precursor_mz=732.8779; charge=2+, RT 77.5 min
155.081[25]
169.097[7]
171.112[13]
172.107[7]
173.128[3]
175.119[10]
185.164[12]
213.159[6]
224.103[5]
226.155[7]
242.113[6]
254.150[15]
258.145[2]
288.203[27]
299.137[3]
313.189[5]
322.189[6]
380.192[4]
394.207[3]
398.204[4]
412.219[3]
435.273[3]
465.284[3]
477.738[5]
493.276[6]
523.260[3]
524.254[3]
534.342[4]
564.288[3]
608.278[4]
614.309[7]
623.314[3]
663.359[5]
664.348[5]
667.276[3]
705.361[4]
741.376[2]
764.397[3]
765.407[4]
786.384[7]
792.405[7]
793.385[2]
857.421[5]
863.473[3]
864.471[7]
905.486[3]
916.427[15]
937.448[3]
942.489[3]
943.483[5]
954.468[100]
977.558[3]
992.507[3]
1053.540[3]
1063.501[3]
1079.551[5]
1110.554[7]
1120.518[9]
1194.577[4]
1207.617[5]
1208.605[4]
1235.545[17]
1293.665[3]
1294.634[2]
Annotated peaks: {"175.119": "y1", "288.203": "y2", "623.314": "y5", "786.384": "y6", "857.421": "y7", "954.468": "y8", "477.738": "y8²⁺", "1053.540": "y9", "1110.554": "y10", "1207.617": "y11", "1294.634": "y12", "171.112": "b2", "258.145": "b3", "412.219": "b5", "937.448": "y8-NH3", "394.207": "b5-H2O", "493.276": "b6-H2O", "155.081": "int PG", "169.097": "int PA", "224.103": "int GSP-H2O", "242.113": "int GSP", "254.150": "int PGV", "299.137": "int GSPG", "667.276": "int PAYGYD"}
Match: LGSPGVPAYGYDLR, confident, 99%
Formula: C67H101N17O20 | Calculated monoisotopic mass: 1463.7409 Da | Error: +0.3 ppm | Matched intensity: 57% | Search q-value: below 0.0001 | Protein: Propionate--CoA ligase (prpE, Q1LL94) | Order not shown by the fragments: L1-G2, G10-D12
Probably mixed in: LAHIVPNHETDVTAESVVAPNEVEQVK/4 at m/z 732.13, with b3 322.189, b4 435.273, b5 534.342, y8 942.489

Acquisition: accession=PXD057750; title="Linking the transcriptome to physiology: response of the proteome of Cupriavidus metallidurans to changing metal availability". The sample was taken from Cupriavidus metallidurans CH34. Cleaved with trypsin. The instrument in this experiment was Orbitrap Exploris 480; ions were fragmented by HCD.